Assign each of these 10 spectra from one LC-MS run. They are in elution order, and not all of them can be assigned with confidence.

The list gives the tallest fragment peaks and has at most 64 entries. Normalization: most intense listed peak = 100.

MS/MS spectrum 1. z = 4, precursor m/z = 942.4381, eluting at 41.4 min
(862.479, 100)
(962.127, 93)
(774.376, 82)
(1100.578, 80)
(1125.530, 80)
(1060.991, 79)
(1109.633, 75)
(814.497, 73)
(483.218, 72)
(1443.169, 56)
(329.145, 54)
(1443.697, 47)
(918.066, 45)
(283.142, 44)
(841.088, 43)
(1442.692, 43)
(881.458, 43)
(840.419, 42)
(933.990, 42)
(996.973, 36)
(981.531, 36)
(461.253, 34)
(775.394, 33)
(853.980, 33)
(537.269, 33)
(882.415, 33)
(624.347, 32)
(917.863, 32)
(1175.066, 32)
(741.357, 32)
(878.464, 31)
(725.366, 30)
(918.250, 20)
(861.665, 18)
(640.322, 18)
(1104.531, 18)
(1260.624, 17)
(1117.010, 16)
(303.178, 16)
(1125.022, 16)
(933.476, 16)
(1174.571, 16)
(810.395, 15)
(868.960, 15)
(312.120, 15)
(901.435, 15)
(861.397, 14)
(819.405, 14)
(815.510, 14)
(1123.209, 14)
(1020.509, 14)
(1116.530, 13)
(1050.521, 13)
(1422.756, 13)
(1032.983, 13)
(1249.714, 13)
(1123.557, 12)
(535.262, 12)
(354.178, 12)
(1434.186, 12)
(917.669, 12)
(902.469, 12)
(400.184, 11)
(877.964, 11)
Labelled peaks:
y2 +QR: 303.178
y7: 881.458
y12(2+): 725.366
y17(2+): 996.973
y19(2+) +GA: 1060.991
y20(2+) +Q: 1125.022
y21(2+) +V: 1174.571
y27(2+): 1442.692
y27(3+): 962.127
y32(3+): 1123.209
b3 +AQE: 329.145
b4 +A: 400.184
y27-NH3(2+): 1434.186
b3-NH3: 312.120
internal-PPAAAE: 537.269
y21(2+)+i: 1175.066
ID: AQEAPGQ(deam)AEPPAAAEVQGAGNENEPREADKSHPEQR
Estimated confidence: low, 55%
Lower-ranked matches: AQEAPGQAEPPAAAEVQGAGNENEPREADKSHPEQR via the M+1 peak - very low, 20%; AQEAPGQAEPPAAAEVQ(deam)GAGNENEPREADKSHPEQR - very low, 10%

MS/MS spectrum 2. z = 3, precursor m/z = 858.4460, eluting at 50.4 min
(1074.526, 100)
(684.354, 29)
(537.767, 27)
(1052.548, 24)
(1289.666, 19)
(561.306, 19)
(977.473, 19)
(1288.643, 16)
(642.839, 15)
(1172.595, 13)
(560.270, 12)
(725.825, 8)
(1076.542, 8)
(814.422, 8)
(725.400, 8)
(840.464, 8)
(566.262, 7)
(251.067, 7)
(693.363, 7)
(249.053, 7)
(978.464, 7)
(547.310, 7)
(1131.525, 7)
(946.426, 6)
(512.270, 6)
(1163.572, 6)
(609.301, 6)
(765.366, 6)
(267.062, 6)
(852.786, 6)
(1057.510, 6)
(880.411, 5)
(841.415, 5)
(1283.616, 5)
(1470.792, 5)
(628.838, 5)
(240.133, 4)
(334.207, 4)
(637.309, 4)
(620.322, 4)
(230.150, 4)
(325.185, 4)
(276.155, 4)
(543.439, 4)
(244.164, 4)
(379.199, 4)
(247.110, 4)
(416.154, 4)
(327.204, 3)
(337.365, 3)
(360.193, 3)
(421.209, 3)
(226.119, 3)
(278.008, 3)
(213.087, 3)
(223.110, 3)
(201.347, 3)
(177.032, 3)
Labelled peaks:
y3 +MTK: 379.199
y7: 880.411
y8 +P: 977.473
y9 +P: 1074.526
y9(2+): 537.767
b2 +TK: 230.150
b10(2+): 561.306
b11(2+) +Y: 642.839
b12(2+) +T: 693.363
y20-NH3(2+): 1163.572
b12-H2O(2+): 684.354
internal-QP: 226.119
internal-PQV: 325.185
ID: TKGQPREPQVYTLPPSREEMTK via the M+1 peak
Estimated confidence: fairly high, 90%

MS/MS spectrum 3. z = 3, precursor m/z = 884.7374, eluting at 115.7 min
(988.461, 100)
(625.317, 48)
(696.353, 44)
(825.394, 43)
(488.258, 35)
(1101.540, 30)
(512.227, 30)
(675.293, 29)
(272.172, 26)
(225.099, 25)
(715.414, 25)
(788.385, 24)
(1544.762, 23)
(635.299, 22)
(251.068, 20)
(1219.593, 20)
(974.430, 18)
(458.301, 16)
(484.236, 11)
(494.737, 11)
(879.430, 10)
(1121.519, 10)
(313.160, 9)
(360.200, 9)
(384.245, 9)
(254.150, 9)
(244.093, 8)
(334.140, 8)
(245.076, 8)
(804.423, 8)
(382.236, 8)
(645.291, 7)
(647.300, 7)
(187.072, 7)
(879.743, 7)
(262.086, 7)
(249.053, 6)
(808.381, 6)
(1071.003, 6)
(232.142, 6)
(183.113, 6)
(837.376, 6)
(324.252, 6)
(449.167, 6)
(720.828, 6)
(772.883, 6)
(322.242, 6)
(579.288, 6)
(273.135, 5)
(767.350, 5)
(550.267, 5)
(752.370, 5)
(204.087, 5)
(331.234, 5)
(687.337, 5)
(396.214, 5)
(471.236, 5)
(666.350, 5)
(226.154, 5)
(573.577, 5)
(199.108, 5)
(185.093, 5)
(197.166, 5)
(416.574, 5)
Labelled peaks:
y2 +GR: 232.142
y3 +Q: 360.200
y4 +Q: 488.258
y5 +H: 625.317
y5(2+): 313.160
y6 +A: 696.353
y7 +E: 825.394
y8 +Y: 988.461
y8(2+): 494.737
y9 +I: 1101.540
b2 +TC(cam): 262.086
b4 +LH: 512.227
b5 +Y: 675.293
b6 +L: 788.385
b8 +GE: 974.430
b9 +F: 1121.519
y4-NH3: 471.236
y7-NH3: 808.381
b11-H2O(2+): 645.291
a4: 484.236
a5: 647.300
internal-GE: 187.072
internal-DQ: 244.093
internal-ED: 245.076
internal-GEF: 334.140
internal-FGED: 449.167
ID: TC(cam)LHYLGEFGEDQIYEAHQQGR via the M+1 peak
Estimated confidence: fairly high, 90%

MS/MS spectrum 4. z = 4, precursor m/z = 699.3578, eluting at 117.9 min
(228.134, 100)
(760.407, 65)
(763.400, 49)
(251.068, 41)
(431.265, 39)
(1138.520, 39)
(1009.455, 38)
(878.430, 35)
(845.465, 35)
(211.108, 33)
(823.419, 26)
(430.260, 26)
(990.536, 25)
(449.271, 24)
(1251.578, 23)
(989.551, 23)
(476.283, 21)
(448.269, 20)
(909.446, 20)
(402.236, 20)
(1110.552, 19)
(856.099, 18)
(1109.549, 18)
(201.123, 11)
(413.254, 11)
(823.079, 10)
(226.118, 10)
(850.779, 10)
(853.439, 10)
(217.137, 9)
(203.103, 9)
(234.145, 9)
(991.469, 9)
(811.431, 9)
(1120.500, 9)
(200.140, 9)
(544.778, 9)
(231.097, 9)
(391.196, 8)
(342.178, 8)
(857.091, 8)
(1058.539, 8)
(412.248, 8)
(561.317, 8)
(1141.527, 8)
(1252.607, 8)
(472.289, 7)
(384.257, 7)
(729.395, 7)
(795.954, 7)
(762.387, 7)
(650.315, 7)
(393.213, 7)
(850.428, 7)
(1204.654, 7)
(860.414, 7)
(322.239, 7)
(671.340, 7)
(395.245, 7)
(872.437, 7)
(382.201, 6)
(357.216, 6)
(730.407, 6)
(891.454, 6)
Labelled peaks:
y2 +SK: 234.145
y4 +NK: 476.283
y7 +GTE: 763.400
y7(2+): 382.201
y8 +D: 878.430
y9 +M: 1009.455
y10 +E: 1138.520
y11 +I: 1251.578
y21(3+): 823.079
y22(3+) +V: 856.099
b2 +LN: 228.134
y8-H2O: 860.414
y9-H2O: 991.469
y10-H2O: 1120.500
y19-NH3(2+): 1110.552
b2-NH3: 211.108
a2: 200.140
internal-VT: 201.123
internal-TE-CO: 203.103
internal-TE: 231.097
internal-KID: 357.216
y21(3+)+i: 823.419
ID: LNVTEQEKIDKLMIEMDGTENKSK via the M+1 peak
Estimated confidence: fairly high, 90%

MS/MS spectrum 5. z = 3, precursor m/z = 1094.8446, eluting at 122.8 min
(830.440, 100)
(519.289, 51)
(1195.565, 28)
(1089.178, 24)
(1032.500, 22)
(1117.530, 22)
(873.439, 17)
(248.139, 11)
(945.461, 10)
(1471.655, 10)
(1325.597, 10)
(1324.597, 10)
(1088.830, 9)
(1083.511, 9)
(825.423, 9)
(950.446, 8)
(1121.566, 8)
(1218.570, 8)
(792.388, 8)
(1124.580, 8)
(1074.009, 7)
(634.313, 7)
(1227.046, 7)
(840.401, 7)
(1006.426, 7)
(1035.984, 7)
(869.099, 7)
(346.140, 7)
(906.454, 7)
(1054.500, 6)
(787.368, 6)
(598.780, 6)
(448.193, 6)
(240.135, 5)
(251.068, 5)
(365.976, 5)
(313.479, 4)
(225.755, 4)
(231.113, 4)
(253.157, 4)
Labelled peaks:
y5: 519.289
y6 +D: 634.313
y8 +PV: 830.440
y9 +D: 945.461
y10 +S: 1032.500
y11 +Y: 1195.565
y12 +E: 1324.597
y13 +F: 1471.655
y17(2+): 950.446
b9: 1054.500
b21(2+): 1227.046
b3-NH3: 346.140
b15-H2O(2+): 840.401
b18-NH3(2+): 1035.984
a2: 248.139
parent-H2O(3+): 1088.830
parent-NH3(3+): 1089.178
y12+i: 1325.597
ID: QFSAN(deam)DKVYTVEKADNFEYSDPVDGSISR
Estimated confidence: low, 45%
Lower-ranked matches: Q(deam)FSANDKVYTVEKADNFEYSDPVDGSISR - very low, 35%
Localization is not certain.

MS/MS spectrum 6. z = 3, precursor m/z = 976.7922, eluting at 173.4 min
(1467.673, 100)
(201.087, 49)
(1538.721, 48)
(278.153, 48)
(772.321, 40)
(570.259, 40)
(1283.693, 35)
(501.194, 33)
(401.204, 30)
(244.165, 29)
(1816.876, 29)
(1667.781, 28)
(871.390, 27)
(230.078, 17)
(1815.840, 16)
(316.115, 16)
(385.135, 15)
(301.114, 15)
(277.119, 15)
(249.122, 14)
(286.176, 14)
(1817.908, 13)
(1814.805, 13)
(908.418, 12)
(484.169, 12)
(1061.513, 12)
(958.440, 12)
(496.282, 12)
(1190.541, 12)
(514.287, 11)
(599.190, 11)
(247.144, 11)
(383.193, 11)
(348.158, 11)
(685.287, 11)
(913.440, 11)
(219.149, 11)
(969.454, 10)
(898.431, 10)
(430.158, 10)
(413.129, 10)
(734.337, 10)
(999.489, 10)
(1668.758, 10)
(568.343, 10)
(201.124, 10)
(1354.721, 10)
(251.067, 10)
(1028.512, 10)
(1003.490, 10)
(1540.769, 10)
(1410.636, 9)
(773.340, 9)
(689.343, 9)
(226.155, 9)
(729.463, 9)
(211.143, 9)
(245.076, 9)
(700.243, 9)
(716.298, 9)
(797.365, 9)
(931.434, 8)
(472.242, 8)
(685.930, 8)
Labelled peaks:
y2 +MK: 278.153
y4 +YE: 570.259
y5 +D: 685.287
y6 +S: 772.321
y7 +V: 871.390
y8 +K: 999.489
y12: 1467.673
y12(2+): 734.337
y13 +A: 1538.721
y14 +E: 1667.781
y15 +F: 1814.805
b2 +AE: 201.087
b3 +D: 316.115
b4 +N: 430.158
b5 +A: 501.194
y4-NH3(2+): 277.119
b4-NH3: 413.129
b5-NH3: 484.169
b6-NH3: 599.190
b7-NH3: 700.243
internal-VF-CO: 219.149
internal-DN: 230.078
internal-ED: 245.076
internal-VF: 247.144
internal-TLA: 286.176
internal-DNA: 301.114
internal-FEA: 348.158
internal-ADTL: 401.204
ID: AEDNADTLALVFEAPNQEKVSDYEMK via the M+1 peak
Estimated confidence: fairly high, 90%

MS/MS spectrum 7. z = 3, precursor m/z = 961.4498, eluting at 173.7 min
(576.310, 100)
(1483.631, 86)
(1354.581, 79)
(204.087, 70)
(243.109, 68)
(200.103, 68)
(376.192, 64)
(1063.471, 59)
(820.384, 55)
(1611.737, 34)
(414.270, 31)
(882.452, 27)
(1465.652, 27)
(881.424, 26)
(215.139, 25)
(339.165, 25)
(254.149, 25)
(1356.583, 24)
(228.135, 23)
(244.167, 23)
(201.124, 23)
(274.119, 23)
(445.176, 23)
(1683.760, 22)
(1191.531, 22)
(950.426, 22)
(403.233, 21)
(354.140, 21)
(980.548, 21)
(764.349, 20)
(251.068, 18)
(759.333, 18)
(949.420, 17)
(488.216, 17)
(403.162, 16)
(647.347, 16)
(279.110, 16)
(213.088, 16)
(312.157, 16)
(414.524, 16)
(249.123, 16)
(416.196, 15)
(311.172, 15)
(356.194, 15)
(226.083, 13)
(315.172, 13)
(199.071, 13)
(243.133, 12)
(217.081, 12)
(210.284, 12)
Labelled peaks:
y4: 376.192
y6 +SL: 576.310
y8 +ED: 820.384
y9 +E: 949.420
y10 +N: 1063.471
y11 +Q: 1191.531
y12 +Y: 1354.581
y13 +E: 1483.631
y14 +K: 1611.737
b2 +AQ: 200.103
internal-LGG: 228.135
internal-QNL: 356.194
internal-SWE: 403.162
internal-WEE: 445.176
y9+i: 950.426
ID: AQQNLSWEEIAKEYQNEEDSLGGSR via the M+1 peak
Estimated confidence: fairly high, 90%

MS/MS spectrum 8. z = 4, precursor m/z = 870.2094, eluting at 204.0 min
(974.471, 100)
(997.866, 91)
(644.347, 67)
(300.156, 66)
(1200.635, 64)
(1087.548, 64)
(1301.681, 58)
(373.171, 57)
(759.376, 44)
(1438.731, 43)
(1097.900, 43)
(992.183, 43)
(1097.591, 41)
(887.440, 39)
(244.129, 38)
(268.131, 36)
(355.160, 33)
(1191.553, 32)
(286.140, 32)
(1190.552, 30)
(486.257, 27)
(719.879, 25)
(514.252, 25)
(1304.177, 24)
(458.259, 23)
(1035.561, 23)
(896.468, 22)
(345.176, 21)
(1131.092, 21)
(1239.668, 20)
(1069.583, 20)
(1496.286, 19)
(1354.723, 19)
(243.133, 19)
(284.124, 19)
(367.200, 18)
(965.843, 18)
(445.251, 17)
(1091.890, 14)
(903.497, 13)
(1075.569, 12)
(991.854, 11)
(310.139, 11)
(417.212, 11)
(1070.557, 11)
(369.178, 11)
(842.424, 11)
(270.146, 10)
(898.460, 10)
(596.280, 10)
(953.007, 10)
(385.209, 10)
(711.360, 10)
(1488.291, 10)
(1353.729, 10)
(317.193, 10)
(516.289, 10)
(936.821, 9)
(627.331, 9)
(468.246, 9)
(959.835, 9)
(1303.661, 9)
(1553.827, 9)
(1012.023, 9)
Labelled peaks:
y3 +AAR: 317.193
y4 +Q: 445.251
y5 +A: 516.289
y6 +Q: 644.347
y7 +D: 759.376
y8 +Q: 887.440
y9 +S: 974.471
y10 +L: 1087.548
y11 +L: 1200.635
y12 +T: 1301.681
y13 +H: 1438.731
y13(2+): 719.879
y19(2+): 1075.569
y22(2+) +SLQ: 1239.668
y23(2+) +E: 1304.177
y24(2+) +V: 1353.729
y27(2+) +PST: 1496.286
y27(3+): 997.866
y28(3+) +L: 1035.561
y30(3+) +GE: 1097.591
b3 +SVG: 244.129
b4 +E: 373.171
b5 +L: 486.257
y6-NH3: 627.331
y13-NH3(2+): 711.360
y20-NH3(2+): 1131.092
b4-H2O: 355.160
b5-H2O: 468.246
a4: 345.176
a5: 458.259
internal-EL: 243.133
internal-VGE-H2O: 268.131
internal-VGE: 286.140
internal-GEL: 300.156
internal-PSTV: 385.209
internal-PSTVE: 514.252
ID: SVGELPSTVESLQKVQEQVHTLLSQDQAQAAR via the M+1 peak
Estimated confidence: fairly high, 90%

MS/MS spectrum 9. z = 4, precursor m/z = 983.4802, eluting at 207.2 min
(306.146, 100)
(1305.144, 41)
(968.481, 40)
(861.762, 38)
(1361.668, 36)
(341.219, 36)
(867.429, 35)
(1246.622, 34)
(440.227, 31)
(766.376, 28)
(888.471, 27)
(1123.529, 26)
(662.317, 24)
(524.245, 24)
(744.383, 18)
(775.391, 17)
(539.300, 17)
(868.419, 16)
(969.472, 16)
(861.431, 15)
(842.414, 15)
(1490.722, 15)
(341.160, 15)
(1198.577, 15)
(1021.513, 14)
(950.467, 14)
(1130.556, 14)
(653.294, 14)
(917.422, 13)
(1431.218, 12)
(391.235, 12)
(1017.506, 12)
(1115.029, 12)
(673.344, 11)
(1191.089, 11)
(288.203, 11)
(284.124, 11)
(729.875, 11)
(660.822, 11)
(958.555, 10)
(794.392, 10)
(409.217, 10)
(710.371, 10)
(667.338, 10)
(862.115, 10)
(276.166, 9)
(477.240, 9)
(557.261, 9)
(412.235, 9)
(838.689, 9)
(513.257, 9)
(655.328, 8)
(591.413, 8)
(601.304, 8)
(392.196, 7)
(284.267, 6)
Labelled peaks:
y3 +FSR: 409.217
y4 +D: 524.245
y5 +E: 653.294
y6 +L: 766.376
y7 +T: 867.429
y8 +T: 968.481
y19(2+): 1123.529
b3 +AAY: 306.146
y3-NH3: 392.196
y8-H2O: 950.467
y19-NH3(2+): 1115.029
internal-PGW: 341.160
internal-PGWV: 440.227
internal-PGWVV: 539.300
ID: AAYIPGWVVNGEIEANPPRPEIDEDTQTTLEDFSR via the M+1 peak
Estimated confidence: low, 55%

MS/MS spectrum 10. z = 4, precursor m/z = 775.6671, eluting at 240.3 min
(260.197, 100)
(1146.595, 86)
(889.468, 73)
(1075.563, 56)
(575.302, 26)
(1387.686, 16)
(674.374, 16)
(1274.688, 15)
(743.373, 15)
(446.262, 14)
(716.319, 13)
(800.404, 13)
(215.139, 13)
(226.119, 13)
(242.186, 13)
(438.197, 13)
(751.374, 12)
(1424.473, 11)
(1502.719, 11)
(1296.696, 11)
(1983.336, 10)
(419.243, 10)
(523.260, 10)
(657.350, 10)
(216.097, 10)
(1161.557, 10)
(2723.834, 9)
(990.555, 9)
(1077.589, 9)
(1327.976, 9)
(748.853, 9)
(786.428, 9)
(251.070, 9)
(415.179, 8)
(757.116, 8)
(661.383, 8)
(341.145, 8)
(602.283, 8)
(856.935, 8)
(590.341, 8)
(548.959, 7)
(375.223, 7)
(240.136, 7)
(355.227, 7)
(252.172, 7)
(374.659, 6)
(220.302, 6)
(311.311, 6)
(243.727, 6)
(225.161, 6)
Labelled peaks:
y2 +LK: 260.197
y3 +D: 375.223
y4 +A: 446.262
y5 +E: 575.302
y6 +V: 674.374
y8 +SQ: 889.468
y10 +SV: 1075.563
y11 +A: 1146.595
y12 +K: 1274.688
y2-H2O: 242.186
y6-NH3: 657.350
y15-NH3(2+): 800.404
internal-SQ: 216.097
internal-PQ: 226.119
internal-PQD: 341.145
internal-VEAD: 415.179
internal-PPQD: 438.197
ID: LPPQDFLDRLSSLDNLKASVSQVEADLK via the M+1 peak
Estimated confidence: fairly high, 85%

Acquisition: Sample organism: Homo sapiens. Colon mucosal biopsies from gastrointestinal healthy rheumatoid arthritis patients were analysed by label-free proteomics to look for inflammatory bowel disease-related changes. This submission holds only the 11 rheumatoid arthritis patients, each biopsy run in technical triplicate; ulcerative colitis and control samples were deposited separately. Sample details: material: colon mucosa biopsy; clinical group: rheumatoid arthritis, gastrointestinal healthy; method: label-free LC-MS/MS, Q Exactive Plus, positive DDA. The proteins were cleaved with trypsin. Precursor fragmentation: HCD.